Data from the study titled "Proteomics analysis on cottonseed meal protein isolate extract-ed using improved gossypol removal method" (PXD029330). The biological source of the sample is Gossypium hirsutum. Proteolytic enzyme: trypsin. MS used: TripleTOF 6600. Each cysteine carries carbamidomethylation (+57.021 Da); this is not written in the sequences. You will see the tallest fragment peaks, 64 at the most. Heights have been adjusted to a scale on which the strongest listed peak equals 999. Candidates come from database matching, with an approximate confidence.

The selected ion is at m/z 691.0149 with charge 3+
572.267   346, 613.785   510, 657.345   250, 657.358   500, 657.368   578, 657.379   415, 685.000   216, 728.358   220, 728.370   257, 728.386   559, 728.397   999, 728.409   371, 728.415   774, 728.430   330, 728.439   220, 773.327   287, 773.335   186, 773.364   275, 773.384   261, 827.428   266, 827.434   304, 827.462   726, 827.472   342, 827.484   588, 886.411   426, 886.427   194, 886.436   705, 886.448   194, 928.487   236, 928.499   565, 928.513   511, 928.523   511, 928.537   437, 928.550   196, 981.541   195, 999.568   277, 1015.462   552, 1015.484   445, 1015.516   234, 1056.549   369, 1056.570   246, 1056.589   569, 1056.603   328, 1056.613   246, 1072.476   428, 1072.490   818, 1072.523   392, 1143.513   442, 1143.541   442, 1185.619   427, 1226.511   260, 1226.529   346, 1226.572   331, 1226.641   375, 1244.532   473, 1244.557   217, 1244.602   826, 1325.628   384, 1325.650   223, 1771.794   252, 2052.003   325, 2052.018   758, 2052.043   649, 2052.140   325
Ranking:
1. AVCHSFALEGATVAFTYVK (90%)
Modified residues: only the fixed ones | Calculated monoisotopic mass: 2070.0244 Da | Precursor error: -0.8 ppm | Bonds covered: 8 of 18 | Measured neutral mass: 2070.023 Da
Peak identities: y5 657.358; y6 728.397; y7 827.462; y8 928.513; y9 999.568; y10 1056.570; y11 1185.619; b7 773.335; b8 886.427; b9 1015.462; b10 1072.490; b11 1143.513; b11++ 572.267; b12 1244.557; y9-H2O 981.541; b12-H2O 1226.572; b12-H2O++ 613.785; b13-H2O 1325.628; prec-H2O+++ 685.000